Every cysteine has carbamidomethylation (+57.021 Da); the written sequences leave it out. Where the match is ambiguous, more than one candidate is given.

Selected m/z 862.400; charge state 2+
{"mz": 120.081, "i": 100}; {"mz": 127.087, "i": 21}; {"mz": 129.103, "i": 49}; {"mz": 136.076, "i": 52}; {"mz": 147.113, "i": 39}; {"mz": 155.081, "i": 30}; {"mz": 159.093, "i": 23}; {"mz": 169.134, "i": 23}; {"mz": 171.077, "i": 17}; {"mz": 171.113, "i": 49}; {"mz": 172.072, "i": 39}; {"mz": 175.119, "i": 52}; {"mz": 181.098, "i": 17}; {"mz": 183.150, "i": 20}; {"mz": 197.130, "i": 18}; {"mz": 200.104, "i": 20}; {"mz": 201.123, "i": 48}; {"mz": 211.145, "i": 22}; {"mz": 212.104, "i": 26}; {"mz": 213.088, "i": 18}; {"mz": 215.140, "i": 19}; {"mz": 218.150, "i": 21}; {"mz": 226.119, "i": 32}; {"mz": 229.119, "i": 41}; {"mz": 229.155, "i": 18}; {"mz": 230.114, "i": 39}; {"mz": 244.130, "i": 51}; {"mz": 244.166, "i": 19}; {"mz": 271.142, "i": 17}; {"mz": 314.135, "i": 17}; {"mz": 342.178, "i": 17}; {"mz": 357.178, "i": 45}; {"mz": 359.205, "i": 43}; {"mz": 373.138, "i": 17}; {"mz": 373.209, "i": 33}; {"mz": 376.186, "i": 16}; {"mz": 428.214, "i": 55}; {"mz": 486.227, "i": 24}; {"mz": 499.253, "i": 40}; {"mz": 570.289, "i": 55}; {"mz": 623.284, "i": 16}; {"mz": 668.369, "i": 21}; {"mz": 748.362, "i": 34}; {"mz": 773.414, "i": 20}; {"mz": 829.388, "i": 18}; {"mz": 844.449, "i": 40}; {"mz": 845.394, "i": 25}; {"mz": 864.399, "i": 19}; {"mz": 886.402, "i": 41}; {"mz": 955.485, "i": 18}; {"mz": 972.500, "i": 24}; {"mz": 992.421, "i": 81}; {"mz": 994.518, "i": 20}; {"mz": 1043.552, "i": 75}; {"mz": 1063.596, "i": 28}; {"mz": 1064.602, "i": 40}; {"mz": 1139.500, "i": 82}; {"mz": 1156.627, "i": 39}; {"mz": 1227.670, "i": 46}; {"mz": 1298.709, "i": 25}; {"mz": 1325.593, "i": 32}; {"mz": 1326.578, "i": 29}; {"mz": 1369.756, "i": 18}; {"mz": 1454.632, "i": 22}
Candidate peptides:
* VAVEWFEDSAESQAR | high, 99%
Formula: C75H110N20O27; Calculated monoisotopic mass: 1722.7849 Da; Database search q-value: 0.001; Residues the ladder does not order: V1-A2, E7-D8, S9-A14
Marked peaks: imm(F) (120.08); imm(W) (159.09); b2 (171.11); y1 (175.12); y7 (748.36); y9 (992.42); y10 (1139.50); y11 (1325.59); y12 (1454.63)

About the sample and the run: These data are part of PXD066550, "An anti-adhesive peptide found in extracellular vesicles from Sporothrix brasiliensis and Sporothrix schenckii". This one is from Sporothrix sp. Enzymatic digestion was performed using trypsin. Data were collected with HCD fragmentation on Orbitrap Exploris 480.